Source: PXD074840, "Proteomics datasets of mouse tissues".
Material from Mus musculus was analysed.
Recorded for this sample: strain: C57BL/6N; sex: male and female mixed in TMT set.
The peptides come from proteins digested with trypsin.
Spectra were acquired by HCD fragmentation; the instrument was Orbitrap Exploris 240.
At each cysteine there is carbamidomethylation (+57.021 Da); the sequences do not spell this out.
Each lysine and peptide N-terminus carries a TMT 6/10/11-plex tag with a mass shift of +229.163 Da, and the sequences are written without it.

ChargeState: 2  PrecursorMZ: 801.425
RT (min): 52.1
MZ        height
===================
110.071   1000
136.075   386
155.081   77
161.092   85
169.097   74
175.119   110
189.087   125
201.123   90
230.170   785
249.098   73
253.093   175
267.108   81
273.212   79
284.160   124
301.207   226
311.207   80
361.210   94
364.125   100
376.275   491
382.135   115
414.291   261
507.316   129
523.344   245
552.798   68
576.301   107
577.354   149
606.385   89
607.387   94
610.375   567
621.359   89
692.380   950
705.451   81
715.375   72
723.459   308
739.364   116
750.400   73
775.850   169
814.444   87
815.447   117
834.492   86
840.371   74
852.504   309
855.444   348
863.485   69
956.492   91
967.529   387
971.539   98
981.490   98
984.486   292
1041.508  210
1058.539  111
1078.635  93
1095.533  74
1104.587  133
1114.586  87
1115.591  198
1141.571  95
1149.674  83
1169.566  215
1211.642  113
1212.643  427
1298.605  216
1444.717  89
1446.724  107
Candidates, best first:
- MSQYLENMK (0.90)
Mods: only the fixed ones
Elemental formula: C64[13C]8H118N14[15N]2O20S2
Monoisotopic mass: 1600.8359 Da
Explained intensity: 21%
Bonds covered: 7 of 8
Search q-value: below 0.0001
From protein: NADH-cytochrome b5 reductase 3 (Cyb5r3, Q9DCN2)
Protein positions: 127-135
Organism: Mus musculus
Observed mass: 1600.835 Da
Peak assignments: 136.075 imm(Y), 230.170 tag ion, 361.210 b1, 376.275 y1, 507.316 y2, 576.301 b3, 621.359 y3, 739.364 b4, 750.400 y4, 863.485 y5, 981.490 b6, 1095.533 b7
Likely interfering peptide: ALYDYEGQEHDELSFK, charge 3, m/z 801.40; its peaks: 414.291 b2, 523.344 y2, 577.354 b3, 610.375 y3, 692.380 b4, 723.459 y4, 852.504 y5, 855.444 b5, 967.529 y6, 984.486 b6, 1041.508 b7, 1104.587 y7, 1169.566 b8, 1298.605 b9